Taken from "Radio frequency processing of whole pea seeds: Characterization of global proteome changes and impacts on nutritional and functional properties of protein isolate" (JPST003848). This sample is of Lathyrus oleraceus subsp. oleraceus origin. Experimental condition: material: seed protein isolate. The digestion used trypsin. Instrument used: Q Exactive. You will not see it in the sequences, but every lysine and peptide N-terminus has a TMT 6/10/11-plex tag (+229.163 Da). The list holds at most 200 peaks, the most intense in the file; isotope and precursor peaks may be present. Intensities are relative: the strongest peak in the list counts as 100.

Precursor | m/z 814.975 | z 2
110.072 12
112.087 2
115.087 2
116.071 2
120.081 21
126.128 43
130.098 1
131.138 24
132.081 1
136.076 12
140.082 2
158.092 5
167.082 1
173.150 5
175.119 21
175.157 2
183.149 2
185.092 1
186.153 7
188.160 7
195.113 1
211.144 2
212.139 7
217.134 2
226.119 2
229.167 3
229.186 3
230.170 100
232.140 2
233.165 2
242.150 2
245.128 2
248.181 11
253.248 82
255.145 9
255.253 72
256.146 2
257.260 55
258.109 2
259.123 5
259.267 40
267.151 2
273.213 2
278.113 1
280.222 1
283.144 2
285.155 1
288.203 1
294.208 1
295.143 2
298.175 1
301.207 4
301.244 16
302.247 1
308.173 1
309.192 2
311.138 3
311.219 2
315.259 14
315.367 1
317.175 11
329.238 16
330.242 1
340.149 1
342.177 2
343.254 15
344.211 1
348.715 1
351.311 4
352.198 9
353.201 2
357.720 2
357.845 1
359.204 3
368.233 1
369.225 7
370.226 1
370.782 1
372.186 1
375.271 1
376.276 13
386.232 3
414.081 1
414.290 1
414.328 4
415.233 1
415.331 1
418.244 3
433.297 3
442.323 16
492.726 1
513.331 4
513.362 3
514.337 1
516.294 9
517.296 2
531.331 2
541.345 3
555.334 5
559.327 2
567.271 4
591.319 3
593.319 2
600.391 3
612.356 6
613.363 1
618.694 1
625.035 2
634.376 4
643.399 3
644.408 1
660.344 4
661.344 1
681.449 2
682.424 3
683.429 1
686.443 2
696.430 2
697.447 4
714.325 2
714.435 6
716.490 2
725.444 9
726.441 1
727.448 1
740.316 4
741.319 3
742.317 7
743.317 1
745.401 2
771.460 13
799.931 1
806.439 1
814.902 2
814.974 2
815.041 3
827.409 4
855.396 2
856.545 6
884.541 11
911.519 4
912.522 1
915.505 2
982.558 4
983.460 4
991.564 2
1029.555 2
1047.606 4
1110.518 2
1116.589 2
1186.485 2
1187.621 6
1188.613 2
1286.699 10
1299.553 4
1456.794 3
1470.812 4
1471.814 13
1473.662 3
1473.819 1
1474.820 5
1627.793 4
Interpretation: LVASNGLYFFLR - firm
Molecular formula: C76[13C]4H122N17[15N]O18 | Calculated mass: 1627.9289 Da | Backbone bonds with an ion: 10 of 11 | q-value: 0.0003 | Protein match: Beta-galactosidase (KIW84_071897, A0A9D4VLY0) | Position in protein: 111-122 | Observed mass: 1627.935 Da
Marked peaks:
imm(R-17) 112.09
imm(F) 120.08
tag reporter 126.13
tag reporter 131.14
imm(Y) 136.08
y1-17 158.09
y1 175.12
intact tag 230.17
NGL internal 285.16
y2 288.20
a1 315.26
b1 343.25
VASN internal 372.19
a2 414.33
a2 M+1 415.33
y3-17 418.24
b2 442.32
b3 513.36
b4 600.39
a5 686.44
b5-18 696.43
b5 714.44
y5 745.40
b6 771.46
parent^2+ 814.97
a7 856.55
b7 884.54
y7 915.51
y8 1029.56
b8 1047.61
y9 1116.59
y10 1187.62
y11 1286.70